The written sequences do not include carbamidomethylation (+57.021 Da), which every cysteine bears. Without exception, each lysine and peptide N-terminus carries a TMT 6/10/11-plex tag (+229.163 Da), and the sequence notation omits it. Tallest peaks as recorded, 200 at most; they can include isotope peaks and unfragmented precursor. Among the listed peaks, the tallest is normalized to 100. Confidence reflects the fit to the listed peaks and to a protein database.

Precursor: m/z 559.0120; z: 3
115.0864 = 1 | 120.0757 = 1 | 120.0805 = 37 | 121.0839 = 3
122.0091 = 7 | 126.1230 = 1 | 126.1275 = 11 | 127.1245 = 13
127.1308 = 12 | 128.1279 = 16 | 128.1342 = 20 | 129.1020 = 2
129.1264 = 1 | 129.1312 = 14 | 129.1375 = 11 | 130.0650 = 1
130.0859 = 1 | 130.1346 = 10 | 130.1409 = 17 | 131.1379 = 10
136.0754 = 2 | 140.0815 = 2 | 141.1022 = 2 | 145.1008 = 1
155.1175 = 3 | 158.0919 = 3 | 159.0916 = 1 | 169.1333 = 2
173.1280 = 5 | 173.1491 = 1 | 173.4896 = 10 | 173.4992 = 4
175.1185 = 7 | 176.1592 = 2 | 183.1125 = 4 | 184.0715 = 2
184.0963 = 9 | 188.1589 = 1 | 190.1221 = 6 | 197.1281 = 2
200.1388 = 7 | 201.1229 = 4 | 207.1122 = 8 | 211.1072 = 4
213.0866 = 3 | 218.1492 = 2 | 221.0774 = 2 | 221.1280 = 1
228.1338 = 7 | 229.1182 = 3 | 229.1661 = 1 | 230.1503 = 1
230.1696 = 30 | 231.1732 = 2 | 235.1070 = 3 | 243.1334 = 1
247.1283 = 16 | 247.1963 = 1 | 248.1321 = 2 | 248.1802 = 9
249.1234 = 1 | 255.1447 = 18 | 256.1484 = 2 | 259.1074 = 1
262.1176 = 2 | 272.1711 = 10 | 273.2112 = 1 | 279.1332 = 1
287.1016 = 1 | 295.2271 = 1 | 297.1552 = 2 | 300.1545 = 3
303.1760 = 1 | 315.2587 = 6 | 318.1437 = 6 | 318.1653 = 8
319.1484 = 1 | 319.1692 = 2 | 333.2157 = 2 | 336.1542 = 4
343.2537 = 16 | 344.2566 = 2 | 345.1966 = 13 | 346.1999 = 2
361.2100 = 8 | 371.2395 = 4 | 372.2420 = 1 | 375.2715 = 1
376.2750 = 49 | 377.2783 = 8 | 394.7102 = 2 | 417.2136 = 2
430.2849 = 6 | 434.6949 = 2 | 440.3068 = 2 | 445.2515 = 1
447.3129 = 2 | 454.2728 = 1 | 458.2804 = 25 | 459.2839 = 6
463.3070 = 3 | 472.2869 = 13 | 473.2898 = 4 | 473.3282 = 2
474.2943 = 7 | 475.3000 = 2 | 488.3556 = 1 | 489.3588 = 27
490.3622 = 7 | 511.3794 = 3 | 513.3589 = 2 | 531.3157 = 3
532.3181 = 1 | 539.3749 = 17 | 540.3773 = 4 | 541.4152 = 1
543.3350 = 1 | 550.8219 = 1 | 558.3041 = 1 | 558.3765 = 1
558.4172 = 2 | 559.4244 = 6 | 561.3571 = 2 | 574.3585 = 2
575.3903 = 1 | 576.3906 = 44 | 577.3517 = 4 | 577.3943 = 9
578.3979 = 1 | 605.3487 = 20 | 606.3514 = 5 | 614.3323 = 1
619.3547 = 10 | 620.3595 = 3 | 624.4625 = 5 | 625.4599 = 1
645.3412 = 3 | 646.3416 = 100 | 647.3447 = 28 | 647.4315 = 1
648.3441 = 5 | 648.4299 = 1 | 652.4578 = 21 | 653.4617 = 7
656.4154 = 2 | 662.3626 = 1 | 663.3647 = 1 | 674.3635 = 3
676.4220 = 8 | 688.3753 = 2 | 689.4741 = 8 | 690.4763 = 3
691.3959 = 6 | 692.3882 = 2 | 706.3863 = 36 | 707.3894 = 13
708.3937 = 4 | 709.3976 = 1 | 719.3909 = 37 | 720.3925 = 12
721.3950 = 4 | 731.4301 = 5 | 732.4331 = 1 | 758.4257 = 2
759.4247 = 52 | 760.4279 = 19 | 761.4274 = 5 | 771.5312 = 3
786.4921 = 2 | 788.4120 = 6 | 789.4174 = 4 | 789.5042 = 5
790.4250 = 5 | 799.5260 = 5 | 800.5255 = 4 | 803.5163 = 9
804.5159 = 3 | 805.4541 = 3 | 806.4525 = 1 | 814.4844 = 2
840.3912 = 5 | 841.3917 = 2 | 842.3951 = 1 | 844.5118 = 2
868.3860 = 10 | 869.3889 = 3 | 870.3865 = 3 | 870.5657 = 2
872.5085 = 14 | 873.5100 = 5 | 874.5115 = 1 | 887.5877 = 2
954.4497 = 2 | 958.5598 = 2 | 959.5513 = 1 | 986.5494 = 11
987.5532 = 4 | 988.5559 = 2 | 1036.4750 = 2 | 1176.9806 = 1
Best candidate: MIGDIINLSLK (confidence 99%)
Modified residues: only the fixed ones | Molecular formula: C70[13C]8H137N15[15N]2O20S | Calculated mass: 1674.0156 Da | Precursor error: -0.8 ppm | Intensity explained: 46% | Bonds covered: 10 of 10 | Measured neutral mass: 1674.014 Da | Residues the ladder does not order: none
Fragment matches: y1 376.2750, y2 489.3588, y3 576.3906, y4 689.4741, y5 803.5163, b1 361.2100, b2 474.2943, b3 531.3157, b4 646.3416, b5 759.4247, b6 872.5085, b7 986.5494, y3-18 558.3765, y5-17 786.4921, a1 333.2157, a5 731.4301, a6 844.5118, a7 958.5598, intact tag 230.1696, tag reporter 126.1230, tag reporter 126.1275, tag reporter 127.1245, tag reporter 127.1308, tag reporter 128.1279, tag reporter 128.1342, tag reporter 129.1264, tag reporter 129.1312, tag reporter 129.1375, tag reporter 130.1346, tag reporter 130.1409, tag reporter 131.1379, intact tag 13C 231.1732, y1 13C 377.2783, b2 13C 475.3000, y2 13C 490.3622, b3 13C 532.3181, y3 13C 577.3943, y3 13C2 578.3979, b4 13C 647.3447, b4 13C2 648.3441, y4 13C 690.4763, a5 13C 732.4331, b5 13C 760.4279, b5 13C2 761.4274, y5 13C 804.5159, b6 13C 873.5100, b6 13C2 874.5115, b7 13C 987.5532, b7 13C2 988.5559

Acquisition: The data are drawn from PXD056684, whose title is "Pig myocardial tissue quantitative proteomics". Sample from Sus scrofa domesticus. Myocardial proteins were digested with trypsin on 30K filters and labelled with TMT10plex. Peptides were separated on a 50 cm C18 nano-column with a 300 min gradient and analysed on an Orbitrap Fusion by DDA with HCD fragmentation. Proteins were proteolysed with trypsin. The fragmentation method was HCD, and the measurements were made on Orbitrap Fusion.